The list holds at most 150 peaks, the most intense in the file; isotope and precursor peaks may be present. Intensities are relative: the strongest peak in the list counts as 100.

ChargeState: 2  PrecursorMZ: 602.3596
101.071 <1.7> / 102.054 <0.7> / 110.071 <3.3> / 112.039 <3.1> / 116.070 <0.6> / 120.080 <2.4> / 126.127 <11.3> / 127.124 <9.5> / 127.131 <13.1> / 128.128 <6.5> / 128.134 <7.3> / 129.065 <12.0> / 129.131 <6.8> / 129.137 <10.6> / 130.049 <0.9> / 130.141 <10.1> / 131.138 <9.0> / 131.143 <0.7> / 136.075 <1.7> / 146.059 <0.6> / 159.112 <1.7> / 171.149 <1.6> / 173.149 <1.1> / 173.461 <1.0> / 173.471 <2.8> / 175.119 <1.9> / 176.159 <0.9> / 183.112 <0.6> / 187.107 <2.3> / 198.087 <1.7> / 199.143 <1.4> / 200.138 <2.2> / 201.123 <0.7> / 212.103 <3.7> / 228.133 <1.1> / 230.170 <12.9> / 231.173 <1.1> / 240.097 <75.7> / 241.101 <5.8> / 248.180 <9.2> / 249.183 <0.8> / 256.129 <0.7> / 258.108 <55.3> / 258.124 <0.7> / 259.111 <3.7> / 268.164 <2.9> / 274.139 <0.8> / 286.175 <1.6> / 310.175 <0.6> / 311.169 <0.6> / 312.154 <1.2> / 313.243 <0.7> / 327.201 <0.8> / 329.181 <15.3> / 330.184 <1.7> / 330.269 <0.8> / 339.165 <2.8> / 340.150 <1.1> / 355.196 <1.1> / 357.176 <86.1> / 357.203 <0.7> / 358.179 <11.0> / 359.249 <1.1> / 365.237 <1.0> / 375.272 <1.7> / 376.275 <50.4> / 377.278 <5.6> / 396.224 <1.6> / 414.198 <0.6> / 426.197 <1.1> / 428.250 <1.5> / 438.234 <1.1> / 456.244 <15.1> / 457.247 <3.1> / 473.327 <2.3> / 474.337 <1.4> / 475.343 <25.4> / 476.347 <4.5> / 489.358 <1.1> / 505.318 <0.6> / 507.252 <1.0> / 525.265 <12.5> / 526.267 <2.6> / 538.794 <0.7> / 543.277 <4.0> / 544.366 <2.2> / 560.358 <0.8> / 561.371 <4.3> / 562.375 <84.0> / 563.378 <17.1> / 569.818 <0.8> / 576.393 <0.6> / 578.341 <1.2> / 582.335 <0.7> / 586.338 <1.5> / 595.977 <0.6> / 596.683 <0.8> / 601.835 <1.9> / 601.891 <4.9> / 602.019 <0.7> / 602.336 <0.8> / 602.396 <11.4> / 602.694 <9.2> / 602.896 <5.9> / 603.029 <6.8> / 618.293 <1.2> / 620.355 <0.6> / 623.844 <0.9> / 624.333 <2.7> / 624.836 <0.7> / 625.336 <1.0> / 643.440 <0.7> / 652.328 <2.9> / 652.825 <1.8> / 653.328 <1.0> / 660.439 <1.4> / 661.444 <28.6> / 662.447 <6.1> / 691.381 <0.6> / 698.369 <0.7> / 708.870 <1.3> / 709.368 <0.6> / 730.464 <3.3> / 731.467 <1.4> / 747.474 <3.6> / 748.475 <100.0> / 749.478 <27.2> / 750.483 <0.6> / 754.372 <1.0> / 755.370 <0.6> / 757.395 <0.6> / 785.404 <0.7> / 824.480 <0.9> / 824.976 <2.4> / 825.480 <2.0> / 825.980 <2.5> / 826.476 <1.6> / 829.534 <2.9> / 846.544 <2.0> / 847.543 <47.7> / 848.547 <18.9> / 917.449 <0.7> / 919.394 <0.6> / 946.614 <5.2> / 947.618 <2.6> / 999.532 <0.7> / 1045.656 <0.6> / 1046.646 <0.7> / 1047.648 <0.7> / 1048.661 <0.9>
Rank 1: (ac)-SQVVSVSVK(tmt)
Match confidence: 99%
Modifications: acetylation on the N-terminus and a TMT 6/10/11-plex tag on K9 | Error: -2.2 ppm | Intensity explained: 84% | Backbone bonds with an ion: 7 of 8 | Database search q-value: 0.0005 | Protein: Mitochondrial aspartate-glutamate transporter AGC1 (CTHT_0052990, G0SDU1) | Order not fixed by the main ion series: S1-Q2
Fragment assignments:
mz,ion
376.275,y1
475.343,y2
562.375,y3
661.444,y4
748.475,y5
847.543,y6
946.614,y7
258.108,b2
357.176,b3
456.244,b4
543.277,b5
359.249,y1-NH3
544.366,y3-H2O
730.464,y5-H2O
829.534,y6-H2O
240.097,b2-H2O
339.165,b3-H2O
340.150,b3-NH3
438.234,b4-H2O
525.265,b5-H2O
624.333,b6-H2O
102.054,a1
329.181,a3
428.250,a4
159.112,int(VS-CO)
171.149,int(VV-CO)
187.107,int(VS)
199.143,int(VV)
200.138,int(QV-CO)
228.133,int(QV)
256.129,int(SVS-H2O)
268.164,int(VVS-H2O)
274.139,int(SVS)
286.175,int(VVS)
327.201,int(QVV)
101.071,Imm-Q
230.170,whole tag
126.127,reporter
127.124,reporter
127.131,reporter
128.128,reporter
128.134,reporter
129.131,reporter
129.137,reporter
130.141,reporter
131.138,reporter
131.143,reporter
231.173,whole tag isotope
241.101,b2-H2O isotope
259.111,b2 isotope
330.184,a3 isotope
358.179,b3 isotope
377.278,y1 isotope
457.247,b4 isotope
476.347,y2 isotope
526.267,b5-H2O isotope
563.378,y3 isotope
625.336,b6-H2O isotope
662.447,y4 isotope
731.467,y5-H2O isotope
749.478,y5 isotope
750.483,y5 2nd isotope
848.547,y6 isotope
947.618,y7 isotope

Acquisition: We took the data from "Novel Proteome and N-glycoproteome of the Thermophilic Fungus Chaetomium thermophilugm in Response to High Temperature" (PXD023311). The material is from Thermochaetoides thermophila. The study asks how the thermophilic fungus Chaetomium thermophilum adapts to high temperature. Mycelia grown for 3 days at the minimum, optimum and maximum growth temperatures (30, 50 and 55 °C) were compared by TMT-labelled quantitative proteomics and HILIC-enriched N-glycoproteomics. Proteolysis was carried out with trypsin. Instrument: Q Exactive Plus, HCD.